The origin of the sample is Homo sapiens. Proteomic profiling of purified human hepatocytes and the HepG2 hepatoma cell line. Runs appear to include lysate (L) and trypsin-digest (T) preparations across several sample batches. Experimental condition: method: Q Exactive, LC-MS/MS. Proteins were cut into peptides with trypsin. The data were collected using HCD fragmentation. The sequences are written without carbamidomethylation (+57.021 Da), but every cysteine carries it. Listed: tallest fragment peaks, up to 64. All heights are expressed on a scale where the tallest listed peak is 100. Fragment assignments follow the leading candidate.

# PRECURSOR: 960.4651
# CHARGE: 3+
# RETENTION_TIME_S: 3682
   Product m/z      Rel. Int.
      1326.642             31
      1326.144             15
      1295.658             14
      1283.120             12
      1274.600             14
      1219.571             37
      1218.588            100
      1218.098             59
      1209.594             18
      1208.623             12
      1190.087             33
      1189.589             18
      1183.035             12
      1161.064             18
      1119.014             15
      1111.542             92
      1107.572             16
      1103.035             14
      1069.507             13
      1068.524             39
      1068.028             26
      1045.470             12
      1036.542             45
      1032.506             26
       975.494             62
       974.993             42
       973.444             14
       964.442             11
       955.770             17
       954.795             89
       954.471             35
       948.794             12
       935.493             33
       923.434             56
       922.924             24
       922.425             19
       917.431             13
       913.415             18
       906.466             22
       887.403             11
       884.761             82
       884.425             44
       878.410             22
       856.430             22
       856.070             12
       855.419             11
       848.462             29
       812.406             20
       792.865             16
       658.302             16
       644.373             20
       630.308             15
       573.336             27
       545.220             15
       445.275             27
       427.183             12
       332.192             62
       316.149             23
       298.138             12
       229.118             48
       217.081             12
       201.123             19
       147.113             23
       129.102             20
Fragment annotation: 147.113 is y1 +K | 332.192 is y3 +GQ | 445.275 is y4 +I | 573.336 is y6 +GA | 644.373 is y7 +A | 848.462 is y9 +GF | 935.493 is y10 +S | 1036.542 is y11 +T | 1107.572 is y12 +A | 1208.623 is y13 +T | 1295.658 is y14 +S | 906.466 is y19²⁺ | 974.993 is y20²⁺ +H | 1032.506 is y21²⁺ +N(+0.98) | 1068.028 is y22²⁺ +A | 1111.542 is y23²⁺ +S | 1189.589 is y25²⁺ +GV | 1218.098 is y26²⁺ +G | 855.419 is y27³⁺ +E | 1326.144 is y28²⁺ +S | 884.425 is y28³⁺ | 229.118 is b2 +ID | 316.149 is b3 +S | 658.302 is b7 | 792.865 is b16²⁺ | 922.425 is b19²⁺ +STA | 1274.600 is b27²⁺ | 129.102 is y1-H2O | 1103.035 is y23-NH3²⁺ | 1209.594 is y26-NH3²⁺ | 298.138 is b3-H2O | 427.183 is b4-H2O | 913.415 is b19-H2O²⁺ | 964.442 is b20-NH3²⁺ | 201.123 is a2 | 630.308 is a7 | 954.795 is precursor-NH3³⁺ | 217.081 is SE internal | 884.761 is y28³⁺ iso1 | 922.924 is b19²⁺ iso1 | 975.494 is y20²⁺ iso1 | 1068.524 is y22²⁺ iso1 | 1190.087 is y25²⁺ iso1 | 1326.642 is y28²⁺ iso1
Peptide: IDSEGGVSAN(+0.98)HTSRATSTATSGFAGAIGQK (99%)
Calculated mass: 2878.3693 Da; Intensity explained: 74%; Bonds covered: 20 of 29; Protein: Peroxisomal multifunctional enzyme type 2 (HSD17B4, P51659); Protein positions: 302-331; Species: Homo sapiens; Measured neutral mass: 2878.373 Da